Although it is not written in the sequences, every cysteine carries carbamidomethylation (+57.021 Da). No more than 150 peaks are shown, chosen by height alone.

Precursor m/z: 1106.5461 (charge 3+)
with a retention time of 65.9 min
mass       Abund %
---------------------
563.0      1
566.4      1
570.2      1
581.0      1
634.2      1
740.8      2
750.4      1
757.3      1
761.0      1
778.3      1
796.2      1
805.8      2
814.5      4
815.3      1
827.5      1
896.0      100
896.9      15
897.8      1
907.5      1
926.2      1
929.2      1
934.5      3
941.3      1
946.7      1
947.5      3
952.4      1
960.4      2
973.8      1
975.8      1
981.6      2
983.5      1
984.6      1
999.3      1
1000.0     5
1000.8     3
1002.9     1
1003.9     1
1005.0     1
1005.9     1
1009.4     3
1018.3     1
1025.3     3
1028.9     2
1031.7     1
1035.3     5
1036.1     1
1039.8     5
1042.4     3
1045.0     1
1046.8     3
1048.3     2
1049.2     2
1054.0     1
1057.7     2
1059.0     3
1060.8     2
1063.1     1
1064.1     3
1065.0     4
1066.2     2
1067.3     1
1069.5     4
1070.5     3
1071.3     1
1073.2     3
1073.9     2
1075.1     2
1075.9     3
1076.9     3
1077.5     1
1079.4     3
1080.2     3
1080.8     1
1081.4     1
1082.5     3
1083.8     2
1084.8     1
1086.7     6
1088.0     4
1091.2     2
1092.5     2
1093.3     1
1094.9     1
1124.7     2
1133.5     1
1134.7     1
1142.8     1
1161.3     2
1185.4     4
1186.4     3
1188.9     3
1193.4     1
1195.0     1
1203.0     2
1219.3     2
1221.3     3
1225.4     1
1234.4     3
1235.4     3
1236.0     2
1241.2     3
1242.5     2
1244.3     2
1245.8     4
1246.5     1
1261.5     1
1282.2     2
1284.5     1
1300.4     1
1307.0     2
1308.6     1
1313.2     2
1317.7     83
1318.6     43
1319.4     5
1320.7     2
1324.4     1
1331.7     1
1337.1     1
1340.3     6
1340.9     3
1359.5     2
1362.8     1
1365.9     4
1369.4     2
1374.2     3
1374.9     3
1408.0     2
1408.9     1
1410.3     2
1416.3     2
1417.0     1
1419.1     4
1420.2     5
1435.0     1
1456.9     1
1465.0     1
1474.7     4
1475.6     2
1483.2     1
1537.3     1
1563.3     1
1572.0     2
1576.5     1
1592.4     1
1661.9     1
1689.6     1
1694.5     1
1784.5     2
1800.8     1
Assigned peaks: y19(2+) 1064.1; y24(2+) 1340.3; y26(2+) 1419.1; b9 947.5; b24(2+) 1317.7; b25(2+) 1374.2; y9-H2O 1069.5
Candidate peptides:
#1 VDHQTGPIVWGEPGTN[Deamidated]GQHAFYQLIHQGTK with an M+1 precursor, probability 85%
#2 none of these, probability 15%
Modified residues: deamidation on N16 | Molecular formula: C149H218N42O45 | Explained intensity: 20% | Bond coverage: 6 of 29 | Measured neutral mass: 3316.616 Da (M+1 peak) | Stretches of unproven order: V1-Q4, T5-G6, P7-V9, W10-G11, E12-L24, H26-K30

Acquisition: The proteins had been digested by trypsin. Peptide fragmentation: CID. Fragments were measured at unit resolution, so match them within 0.5 m/z.